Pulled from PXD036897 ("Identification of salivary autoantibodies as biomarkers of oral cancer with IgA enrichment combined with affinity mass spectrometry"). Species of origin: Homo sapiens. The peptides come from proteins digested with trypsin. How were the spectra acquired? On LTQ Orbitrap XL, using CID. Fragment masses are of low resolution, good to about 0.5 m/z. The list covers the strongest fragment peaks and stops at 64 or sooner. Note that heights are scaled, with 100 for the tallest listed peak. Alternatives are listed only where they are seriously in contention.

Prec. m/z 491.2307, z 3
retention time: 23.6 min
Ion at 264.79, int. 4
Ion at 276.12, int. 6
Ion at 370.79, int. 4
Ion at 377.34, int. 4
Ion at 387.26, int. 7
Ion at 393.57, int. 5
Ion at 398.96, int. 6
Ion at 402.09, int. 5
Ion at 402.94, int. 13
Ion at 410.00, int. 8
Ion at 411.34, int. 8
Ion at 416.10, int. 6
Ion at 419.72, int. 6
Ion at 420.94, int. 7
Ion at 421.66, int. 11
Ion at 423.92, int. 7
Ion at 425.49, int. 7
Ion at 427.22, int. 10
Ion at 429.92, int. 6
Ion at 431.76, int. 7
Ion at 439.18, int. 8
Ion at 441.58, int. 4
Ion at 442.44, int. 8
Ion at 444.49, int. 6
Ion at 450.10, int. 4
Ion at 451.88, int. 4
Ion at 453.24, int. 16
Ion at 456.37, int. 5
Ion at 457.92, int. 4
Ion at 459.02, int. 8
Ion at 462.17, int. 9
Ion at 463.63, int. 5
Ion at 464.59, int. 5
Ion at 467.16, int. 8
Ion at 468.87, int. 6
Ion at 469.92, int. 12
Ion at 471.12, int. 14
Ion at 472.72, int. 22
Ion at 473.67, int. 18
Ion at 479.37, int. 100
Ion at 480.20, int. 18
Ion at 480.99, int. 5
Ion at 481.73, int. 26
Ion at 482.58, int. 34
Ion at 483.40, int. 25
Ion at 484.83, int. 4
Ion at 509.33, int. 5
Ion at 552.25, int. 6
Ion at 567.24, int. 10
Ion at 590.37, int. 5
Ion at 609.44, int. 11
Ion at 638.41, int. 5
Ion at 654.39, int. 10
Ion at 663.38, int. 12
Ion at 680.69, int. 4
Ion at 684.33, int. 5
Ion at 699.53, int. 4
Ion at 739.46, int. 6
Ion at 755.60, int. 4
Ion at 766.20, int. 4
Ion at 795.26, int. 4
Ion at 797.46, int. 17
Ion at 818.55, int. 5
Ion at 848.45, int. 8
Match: KGVC(pam)EETSGAYEK
Chance of being right: 65%
Alternative assignments: other - 35%
Assignments: y2 (276.12) | b7 2+ (410.00) | y3 (439.18) | b8 2+ (453.24) | b9-H2O 2+ (472.72) | b9 2+ (481.73) | y5 (567.24) | y6 or b12-H2O 2+ (654.39) | b12 2+ or y12-H2O 2+ (663.38)